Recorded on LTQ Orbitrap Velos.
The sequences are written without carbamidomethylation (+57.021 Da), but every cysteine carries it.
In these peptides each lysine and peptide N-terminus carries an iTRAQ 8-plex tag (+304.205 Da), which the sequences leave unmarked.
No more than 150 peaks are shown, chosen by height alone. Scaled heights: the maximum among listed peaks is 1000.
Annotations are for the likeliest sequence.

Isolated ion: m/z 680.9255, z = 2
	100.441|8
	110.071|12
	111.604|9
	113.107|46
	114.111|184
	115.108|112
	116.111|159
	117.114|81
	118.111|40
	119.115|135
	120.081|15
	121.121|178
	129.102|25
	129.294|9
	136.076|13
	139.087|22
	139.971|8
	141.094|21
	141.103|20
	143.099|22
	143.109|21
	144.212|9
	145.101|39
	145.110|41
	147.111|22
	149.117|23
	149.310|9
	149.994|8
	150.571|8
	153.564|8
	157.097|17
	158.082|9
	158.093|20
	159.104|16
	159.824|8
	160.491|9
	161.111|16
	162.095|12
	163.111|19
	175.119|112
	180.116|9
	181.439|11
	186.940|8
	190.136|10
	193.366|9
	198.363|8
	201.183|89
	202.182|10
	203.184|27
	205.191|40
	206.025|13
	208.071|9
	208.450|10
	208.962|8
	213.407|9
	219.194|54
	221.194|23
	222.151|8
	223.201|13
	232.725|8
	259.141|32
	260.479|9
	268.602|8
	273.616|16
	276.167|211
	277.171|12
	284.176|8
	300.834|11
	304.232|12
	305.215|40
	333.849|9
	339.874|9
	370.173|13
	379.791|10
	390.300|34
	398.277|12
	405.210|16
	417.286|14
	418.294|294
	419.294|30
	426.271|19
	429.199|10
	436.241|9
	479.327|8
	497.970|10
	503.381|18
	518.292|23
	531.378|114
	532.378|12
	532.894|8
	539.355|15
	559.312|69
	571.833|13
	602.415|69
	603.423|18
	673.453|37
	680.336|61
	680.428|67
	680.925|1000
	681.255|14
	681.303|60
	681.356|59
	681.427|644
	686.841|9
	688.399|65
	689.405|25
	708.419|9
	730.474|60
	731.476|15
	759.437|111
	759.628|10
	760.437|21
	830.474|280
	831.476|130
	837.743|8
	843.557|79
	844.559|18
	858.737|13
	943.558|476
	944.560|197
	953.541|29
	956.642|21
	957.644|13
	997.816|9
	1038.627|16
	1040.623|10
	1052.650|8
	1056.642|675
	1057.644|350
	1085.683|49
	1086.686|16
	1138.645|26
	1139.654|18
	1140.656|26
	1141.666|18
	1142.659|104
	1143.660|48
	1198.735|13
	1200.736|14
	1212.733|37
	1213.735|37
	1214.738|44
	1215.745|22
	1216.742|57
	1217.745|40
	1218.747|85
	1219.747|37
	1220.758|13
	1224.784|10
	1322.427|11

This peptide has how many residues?
Residues: 10.

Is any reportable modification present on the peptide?
Nope.

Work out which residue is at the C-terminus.
It is arginine (R).

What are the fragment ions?
y1 = 175.119, y2 = 276.167, y3 = 405.210, y4 = 518.292, y6 = 688.399, y7 = 759.437, y8 = 830.474, y9 = 943.558, b1 = 418.294, b2 = 531.378, b3 = 602.415, b4 = 673.453, b5 = 730.474, b6 = 843.557, b7 = 956.642, b8 = 1085.683, y1-NH3 = 158.093, y2-NH3 = 259.141, a1 = 390.300, a2 = 503.381, prec++ = 680.925, intact tag = 305.215, reporter = 113.107, reporter = 114.111, reporter = 115.108, reporter = 116.111, reporter = 117.114, reporter = 118.111, reporter = 119.115, reporter = 121.121, y2 isotope = 277.171, b1 isotope = 419.294, b2 isotope = 532.378, b3 isotope = 603.423, y6 isotope = 689.405, b5 isotope = 731.476, y7 isotope = 760.437, y8 isotope = 831.476, b6 isotope = 844.559, y9 isotope = 944.560, b7 isotope = 957.644, b8 isotope = 1086.686

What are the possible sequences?
1) LIAAGIIETR (0.99)

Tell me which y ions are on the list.
y1, y2, y3, y4, y6, y7, y8 and y9.

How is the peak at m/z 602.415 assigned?
Identity of m/z 602.415: b3 - the first 3 residues (LIA), charge 1+.

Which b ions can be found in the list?
b1, b2, b3, b4, b5, b6, b7 and b8.